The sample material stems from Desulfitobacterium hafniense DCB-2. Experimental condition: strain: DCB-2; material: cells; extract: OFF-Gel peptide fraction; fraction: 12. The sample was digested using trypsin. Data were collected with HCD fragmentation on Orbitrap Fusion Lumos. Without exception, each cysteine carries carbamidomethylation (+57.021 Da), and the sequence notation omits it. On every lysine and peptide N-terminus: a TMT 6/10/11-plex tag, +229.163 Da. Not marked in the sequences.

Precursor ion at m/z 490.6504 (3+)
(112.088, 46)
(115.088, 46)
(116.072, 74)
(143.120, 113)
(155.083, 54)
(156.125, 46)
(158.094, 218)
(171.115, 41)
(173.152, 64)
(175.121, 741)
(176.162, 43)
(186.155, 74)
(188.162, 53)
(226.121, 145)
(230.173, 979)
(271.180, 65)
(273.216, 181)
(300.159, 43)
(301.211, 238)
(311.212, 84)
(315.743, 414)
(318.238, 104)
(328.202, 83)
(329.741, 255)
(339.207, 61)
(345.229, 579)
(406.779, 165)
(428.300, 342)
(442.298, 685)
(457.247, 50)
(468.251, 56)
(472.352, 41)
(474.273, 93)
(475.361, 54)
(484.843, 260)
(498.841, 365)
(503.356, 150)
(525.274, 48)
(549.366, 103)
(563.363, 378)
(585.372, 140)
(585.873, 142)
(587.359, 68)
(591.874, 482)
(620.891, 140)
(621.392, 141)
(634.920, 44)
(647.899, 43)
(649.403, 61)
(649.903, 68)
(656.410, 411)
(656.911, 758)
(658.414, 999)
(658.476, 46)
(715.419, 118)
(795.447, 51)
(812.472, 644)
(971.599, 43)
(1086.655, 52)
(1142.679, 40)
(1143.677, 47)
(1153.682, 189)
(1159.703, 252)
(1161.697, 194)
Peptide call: AKPGAIEGIR, probability 99%
Modified residues: only the fixed ones
Molecular formula: C60[13C]8H118N16[15N]2O17
Calculated mass: 1468.9131 Da
Error: +11.0 ppm
Intensity explained: 58%
Bonds covered: 9 of 9
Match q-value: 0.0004
Protein's organism: Desulfitobacterium hafniense
Observed mass: 1468.929 Da
Stretches of unproven order: none
Peak labels: imm R-NH3 (112.088), int(GI-CO) (143.120), int(PG) (155.083), y1-NH3 (158.094), int(GI) (171.115), y1 (175.121), int(PGA) (226.121), intact tag (230.173), y2-NH3 (271.180), a1 (273.216), int(IEG) (300.159), b1 (301.211), y3-NH3 (328.202), b2²⁺ (329.741), int(PGAI) (339.207), y3 (345.229), b4²⁺ (406.779), b5²⁺ (442.298), y4-NH3 (457.247), int(PGAIE) (468.251), y4 (474.273), b6²⁺ (498.841), int(PGAIEG) (525.274), b7²⁺ (563.363), y9²⁺ (585.372), y9²⁺ isotope (585.873), y5 (587.359), b8²⁺ (591.874), b2 (658.476), y7 (715.419), y8-NH3 (795.447), y8 (812.472)